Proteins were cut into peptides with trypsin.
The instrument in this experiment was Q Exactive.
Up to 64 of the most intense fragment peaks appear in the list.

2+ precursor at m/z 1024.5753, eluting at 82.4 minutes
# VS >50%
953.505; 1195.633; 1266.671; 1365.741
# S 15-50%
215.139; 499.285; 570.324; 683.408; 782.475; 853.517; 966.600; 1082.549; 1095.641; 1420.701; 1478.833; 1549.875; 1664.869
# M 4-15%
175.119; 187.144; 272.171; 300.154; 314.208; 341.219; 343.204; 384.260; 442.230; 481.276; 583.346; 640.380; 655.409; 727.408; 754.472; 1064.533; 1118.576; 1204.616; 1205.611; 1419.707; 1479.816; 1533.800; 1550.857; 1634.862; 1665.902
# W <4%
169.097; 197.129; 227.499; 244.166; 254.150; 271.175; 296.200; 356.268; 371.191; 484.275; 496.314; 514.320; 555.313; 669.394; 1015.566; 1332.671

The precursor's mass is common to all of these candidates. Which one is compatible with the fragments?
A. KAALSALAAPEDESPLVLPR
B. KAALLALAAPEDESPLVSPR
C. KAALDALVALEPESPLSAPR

Best fit: C

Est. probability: 0.99
What each peak is:
169.097: internal-AP
175.119: y1+
254.150: b3-NH3+
271.175: b3+
272.171: y2+
300.154: internal-ALD
343.204: y3+
356.268: a4+
371.191: internal-AALD
384.260: b4+
481.276: b5-H2O+
499.285: b5+
570.324: b6+
640.380: y6+
655.409: a7+
683.408: b7+
727.408: y7+
782.475: b8+
853.517: b9+
953.505: y9+
966.600: b10+
1015.566: precursor-H2O++
1064.533: y10-H2O+
1082.549: y10+
1095.641: b11+
1195.633: y11+
1266.671: y12+
1365.741: y13+
1478.833: y14+
1549.875: y15+
1664.869: y16+